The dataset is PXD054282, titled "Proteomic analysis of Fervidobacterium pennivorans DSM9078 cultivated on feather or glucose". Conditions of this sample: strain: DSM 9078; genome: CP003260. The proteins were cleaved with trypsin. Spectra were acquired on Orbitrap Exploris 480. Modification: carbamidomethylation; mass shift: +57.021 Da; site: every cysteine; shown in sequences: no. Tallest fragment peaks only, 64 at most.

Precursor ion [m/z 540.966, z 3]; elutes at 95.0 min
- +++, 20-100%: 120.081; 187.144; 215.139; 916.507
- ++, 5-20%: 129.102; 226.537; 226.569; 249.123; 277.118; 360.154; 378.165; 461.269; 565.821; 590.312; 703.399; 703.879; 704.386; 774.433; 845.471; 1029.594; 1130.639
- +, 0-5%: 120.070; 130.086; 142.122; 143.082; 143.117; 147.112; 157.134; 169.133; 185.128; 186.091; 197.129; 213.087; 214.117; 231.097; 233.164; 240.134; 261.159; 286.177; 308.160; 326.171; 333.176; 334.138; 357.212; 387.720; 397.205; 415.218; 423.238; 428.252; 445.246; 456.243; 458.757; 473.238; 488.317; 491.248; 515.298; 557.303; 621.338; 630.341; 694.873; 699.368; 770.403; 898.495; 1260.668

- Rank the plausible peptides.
  TLFETIAAALEKGEK
How sure: confident, 99%

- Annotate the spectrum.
  120.08: Imm-F, 129.10: y1-18, 130.09: y1-17, 143.08: int AA, 147.11: y1, 157.13: int IA-28, 185.13: int IA, 187.14: a2, 197.13: b2-18, 213.09: int ET-18, 214.12: int AAA, 215.14: b2, 231.10: int ET, 233.16: int LF-28, 249.12: int FE-28, 261.16: int LF, 277.12: int FE, 286.18: int TIA, 333.18: y3, 357.21: int TIAA, 360.15: int FET-18, 378.17: int FET, 387.72: y7^2, 415.22: int ETIA, 423.24: y8^2, 428.25: int LEKG, 458.76: y9^2, 461.27: y4, 473.24: b4-18, 491.25: b4, 515.30: y10^2, 565.82: y11^2, 590.31: y5, 621.34: y12-18^2, 630.34: y12^2, 694.87: y13-18^2, 703.40: y6, 703.88: y13^2, 704.39: y13^2 M+1, 774.43: y7, 845.47: y8, 898.50: y9-18, 916.51: y9, 1029.59: y10, 1130.64: y11